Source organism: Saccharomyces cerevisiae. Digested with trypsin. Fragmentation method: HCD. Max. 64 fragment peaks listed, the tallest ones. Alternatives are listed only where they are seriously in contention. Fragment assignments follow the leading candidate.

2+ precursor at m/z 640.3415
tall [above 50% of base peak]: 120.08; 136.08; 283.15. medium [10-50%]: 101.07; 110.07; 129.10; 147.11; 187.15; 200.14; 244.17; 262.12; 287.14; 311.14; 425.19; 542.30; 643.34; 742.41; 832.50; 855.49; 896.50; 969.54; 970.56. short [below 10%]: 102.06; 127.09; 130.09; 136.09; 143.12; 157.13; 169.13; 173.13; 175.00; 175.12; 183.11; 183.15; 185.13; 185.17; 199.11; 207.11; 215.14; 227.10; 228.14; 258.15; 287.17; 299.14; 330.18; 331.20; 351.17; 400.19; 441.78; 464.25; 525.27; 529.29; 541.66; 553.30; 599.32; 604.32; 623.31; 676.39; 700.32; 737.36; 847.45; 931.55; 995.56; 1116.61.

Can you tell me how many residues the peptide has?
Residue count: 11.

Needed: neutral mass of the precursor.
Mass (neutral) 1278.668 Da, computed as (m/z − 1.00728) × 2.

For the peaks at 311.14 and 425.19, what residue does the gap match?
The spacing of 114.05 matches asparagine (N), whose residue mass is 114.04.

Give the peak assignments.
  147.11 y1
  244.17 y2
  331.20 y3
  542.30 y5
  643.34 y6
  742.41 y7
  855.49 y8
  969.54 y9
  1116.61 y10
  311.14 b2
  425.19 b3
  129.10 y1-H2O
  130.09 y1-NH3
  525.27 y5-NH3
  283.15 a2
  199.11 internal TP
  200.14 internal NL-CO
  228.14 internal NL
  262.12 internal FN
  299.14 internal PNS
  120.08 imm(F)
  136.08 imm(Y)

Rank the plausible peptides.
* YFNLVTPNSPK - 99%

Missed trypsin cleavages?
No, none.